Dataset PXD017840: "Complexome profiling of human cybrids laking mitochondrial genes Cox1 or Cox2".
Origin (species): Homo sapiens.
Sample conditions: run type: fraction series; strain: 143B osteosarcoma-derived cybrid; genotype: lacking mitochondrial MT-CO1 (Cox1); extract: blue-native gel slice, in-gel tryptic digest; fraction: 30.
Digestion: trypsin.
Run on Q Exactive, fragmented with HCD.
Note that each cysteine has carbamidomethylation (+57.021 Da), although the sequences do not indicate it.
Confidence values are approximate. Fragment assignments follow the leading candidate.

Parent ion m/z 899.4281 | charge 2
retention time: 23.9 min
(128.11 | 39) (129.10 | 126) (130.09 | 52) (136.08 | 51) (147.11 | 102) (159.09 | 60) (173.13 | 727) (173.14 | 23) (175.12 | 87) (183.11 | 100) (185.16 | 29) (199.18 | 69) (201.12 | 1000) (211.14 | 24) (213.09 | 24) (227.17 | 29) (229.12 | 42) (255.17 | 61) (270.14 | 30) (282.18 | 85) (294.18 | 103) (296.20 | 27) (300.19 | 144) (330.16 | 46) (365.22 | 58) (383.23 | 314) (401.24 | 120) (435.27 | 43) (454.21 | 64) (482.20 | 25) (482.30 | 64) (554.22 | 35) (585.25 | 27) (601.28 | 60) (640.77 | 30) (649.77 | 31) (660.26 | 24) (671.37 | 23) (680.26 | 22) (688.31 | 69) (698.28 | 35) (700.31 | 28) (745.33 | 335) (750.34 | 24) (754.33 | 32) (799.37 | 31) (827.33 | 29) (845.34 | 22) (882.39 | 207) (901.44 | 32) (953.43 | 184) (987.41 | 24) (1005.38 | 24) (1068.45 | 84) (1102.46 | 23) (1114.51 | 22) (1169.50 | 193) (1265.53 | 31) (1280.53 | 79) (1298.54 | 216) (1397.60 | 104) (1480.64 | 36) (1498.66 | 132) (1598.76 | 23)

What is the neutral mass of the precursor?
Take the m/z, subtract 1.00728, multiply what remains by 2, and you get 1796.842 Da.

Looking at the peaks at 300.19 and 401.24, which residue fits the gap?
The residue mass of threonine (T) is 101.05, which matches the gap of 101.05.

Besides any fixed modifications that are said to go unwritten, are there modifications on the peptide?
No reportable modification.

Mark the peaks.
147.11 -> y1 +K, 294.18 -> y2 +F, 454.21 -> y3 +C, 601.28 -> y4 +F, 688.31 -> y5 +S, 745.33 -> y6 +G, 882.39 -> y7 +H, 953.43 -> y8 +A, 1068.45 -> y9 +D, 1169.50 -> y10 +T, 585.25 -> y10²⁺, 1298.54 -> y11 +E, 649.77 -> y11²⁺, 1397.60 -> y12 +V, 1498.66 -> y13 +T, 799.37 -> y14²⁺ +V, 201.12 -> b2 +SL, 300.19 -> b3 +V, 401.24 -> b4 +T, 129.10 -> y1-H2O, 130.09 -> y1-NH3, 1280.53 -> y11-H2O, 640.77 -> y11-H2O²⁺, 1480.64 -> y13-H2O, 183.11 -> b2-H2O, 282.18 -> b3-H2O, 383.23 -> b4-H2O, 482.30 -> b5-H2O, 173.13 -> a2, 229.12 -> VE internal, 330.16 -> TVE internal

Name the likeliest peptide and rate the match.
  SLVTVETDAHGSFCFK, confident

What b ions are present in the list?
b2, b3 and b4.

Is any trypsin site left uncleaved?
It has none.